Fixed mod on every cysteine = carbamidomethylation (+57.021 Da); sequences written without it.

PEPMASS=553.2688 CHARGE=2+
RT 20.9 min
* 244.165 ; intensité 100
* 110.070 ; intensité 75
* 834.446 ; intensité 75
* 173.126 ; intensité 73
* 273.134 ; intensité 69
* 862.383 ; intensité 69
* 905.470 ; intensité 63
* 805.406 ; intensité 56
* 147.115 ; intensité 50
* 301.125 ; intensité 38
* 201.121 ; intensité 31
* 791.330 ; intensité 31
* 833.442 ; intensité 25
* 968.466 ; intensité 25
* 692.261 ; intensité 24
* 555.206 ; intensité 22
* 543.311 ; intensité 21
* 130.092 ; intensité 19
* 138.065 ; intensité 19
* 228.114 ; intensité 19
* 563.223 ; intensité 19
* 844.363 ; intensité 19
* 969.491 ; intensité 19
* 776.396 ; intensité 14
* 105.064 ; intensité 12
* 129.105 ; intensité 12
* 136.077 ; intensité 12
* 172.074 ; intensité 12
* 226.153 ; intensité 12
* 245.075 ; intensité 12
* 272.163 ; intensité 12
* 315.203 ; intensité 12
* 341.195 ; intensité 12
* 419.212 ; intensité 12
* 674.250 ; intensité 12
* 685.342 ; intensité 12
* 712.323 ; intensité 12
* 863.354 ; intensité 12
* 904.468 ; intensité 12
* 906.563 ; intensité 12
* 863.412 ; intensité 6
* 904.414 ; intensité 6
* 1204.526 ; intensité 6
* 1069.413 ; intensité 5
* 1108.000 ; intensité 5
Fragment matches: 147.115: y1 +K, 244.165: y2 +P, 315.203: y3 +A, 543.311: y5 +EV, 272.163: y5²⁺, 805.406: y7 +FD, 968.466: y8 +Y, 301.125: b2 +HY, 563.223: b4 +FD, 692.261: b5 +E, 791.330: b6 +V, 862.383: b7 +A, 226.153: y2-H2O, 674.250: b5-H2O, 844.363: b7-H2O, 273.134: a2, 245.075: internal DE, 555.206: internal YFDE, 110.070: H immonium, 136.077: Y immonium
Top hit: HYFDEVAPK
Confidence: 0.99
Other candidates: none close
Theoretical neutral mass: 1104.5240 Da
Explained intensity: 58%
Organism: Cicer arietinum
Order not fixed by the main ion series: F3-D4

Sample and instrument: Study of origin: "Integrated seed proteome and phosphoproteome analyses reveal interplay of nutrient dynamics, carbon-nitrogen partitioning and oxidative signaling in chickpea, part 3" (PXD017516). Sample: Cicer arietinum. Digestion enzyme: trypsin. Spectra were acquired on TripleTOF 6600.